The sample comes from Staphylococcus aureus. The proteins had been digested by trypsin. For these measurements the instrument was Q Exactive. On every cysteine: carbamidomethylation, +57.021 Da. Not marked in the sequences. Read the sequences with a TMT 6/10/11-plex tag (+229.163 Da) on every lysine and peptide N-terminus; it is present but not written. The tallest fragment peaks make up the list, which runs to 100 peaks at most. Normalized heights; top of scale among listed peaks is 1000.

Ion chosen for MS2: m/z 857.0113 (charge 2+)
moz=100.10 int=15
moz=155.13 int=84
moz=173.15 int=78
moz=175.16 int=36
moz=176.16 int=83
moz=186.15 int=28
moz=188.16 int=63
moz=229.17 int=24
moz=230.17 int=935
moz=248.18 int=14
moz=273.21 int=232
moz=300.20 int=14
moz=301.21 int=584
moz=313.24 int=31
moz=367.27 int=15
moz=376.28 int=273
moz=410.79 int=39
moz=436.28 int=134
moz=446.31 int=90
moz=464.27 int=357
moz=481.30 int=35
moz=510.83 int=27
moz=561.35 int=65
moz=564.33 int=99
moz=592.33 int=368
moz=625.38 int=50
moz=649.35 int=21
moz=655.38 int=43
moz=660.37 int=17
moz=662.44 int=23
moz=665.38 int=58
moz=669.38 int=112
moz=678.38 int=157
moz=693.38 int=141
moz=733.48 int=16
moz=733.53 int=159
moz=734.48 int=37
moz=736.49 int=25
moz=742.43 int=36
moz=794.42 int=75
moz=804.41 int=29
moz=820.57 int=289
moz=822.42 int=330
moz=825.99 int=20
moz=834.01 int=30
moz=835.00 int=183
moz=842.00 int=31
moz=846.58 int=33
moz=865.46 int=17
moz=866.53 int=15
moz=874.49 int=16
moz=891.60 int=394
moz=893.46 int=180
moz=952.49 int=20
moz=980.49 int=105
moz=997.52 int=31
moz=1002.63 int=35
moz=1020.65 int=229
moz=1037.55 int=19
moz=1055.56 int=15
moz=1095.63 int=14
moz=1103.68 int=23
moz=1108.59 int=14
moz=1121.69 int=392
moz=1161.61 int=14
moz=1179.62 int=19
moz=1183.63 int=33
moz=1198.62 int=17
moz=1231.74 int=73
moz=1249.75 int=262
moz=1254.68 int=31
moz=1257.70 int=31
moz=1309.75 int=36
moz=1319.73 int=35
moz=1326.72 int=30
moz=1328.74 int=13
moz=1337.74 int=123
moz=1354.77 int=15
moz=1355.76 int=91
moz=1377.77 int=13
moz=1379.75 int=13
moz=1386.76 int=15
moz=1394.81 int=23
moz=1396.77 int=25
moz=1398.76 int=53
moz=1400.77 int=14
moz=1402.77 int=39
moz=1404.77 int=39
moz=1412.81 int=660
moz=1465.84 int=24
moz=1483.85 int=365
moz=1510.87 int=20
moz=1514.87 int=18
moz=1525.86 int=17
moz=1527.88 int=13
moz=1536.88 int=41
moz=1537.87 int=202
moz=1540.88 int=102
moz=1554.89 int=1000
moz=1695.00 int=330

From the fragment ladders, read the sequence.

Given a precursor m/z of 857.0113 and a charge of 2+, the neutral mass equals 1712.008 Da.

The y-ion series, read from the C-terminus, with a start of 19.018 (water plus a proton):
y1 376.28: +357.26 = K(+229.16)
y2 733.53: +357.25 = K(+229.16)
y3 820.57: +87.04 = S
y4 891.60: +71.03 = A
y5 1020.65: +129.05 = E
y6 1121.69: +101.04 = T
y7 1249.75: +128.06 = Q
y8 1412.81: +163.06 = Y
What is left from the last y ion to MH+: 300.21 = A with the terminal +229.16

The b ions, taken from the N-terminus, build up from a proton (1.007):
b1 301.21: +300.20 = A with the terminal +229.16
b2 464.27: +163.06 = Y
b3 592.33: +128.06 = Q
b4 693.38: +101.05 = T
b5 822.42: +129.04 = E
b6 893.46: +71.04 = A
b7 980.49: +87.03 = S
b8 1337.74: +357.25 = K(+229.16)
MH+ less water exceeds the last b ion by 357.26, corresponding to K(+229.16)

matched_peptide = AYQTEASKK; calculated_mass = 1712.008 Da.

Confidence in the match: 99%
Fragment annotation: 230.17: cleaved tag, 273.21: a1, 301.21: b1, 376.28: y1, 436.28: a2, 446.31: y4++, 464.27: b2, 510.83: y5++, 561.35: y6++, 564.33: a3, 592.33: b3, 625.38: y7++, 660.37: b8-H2O++, 665.38: a4, 669.38: b8++, 693.38: b4, 733.53: y2, 794.42: a5, 804.41: b5-H2O, 820.57: y3, 822.42: b5, 865.46: a6, 891.60: y4, 893.46: b6, 952.49: a7, 980.49: b7, 1002.63: y5-H2O, 1020.65: y5, 1103.68: y6-H2O, 1121.69: y6, 1231.74: y7-H2O, 1249.75: y7, 1309.75: a8, 1319.73: b8-H2O, 1337.74: b8, 1394.81: y8-H2O, 1412.81: y8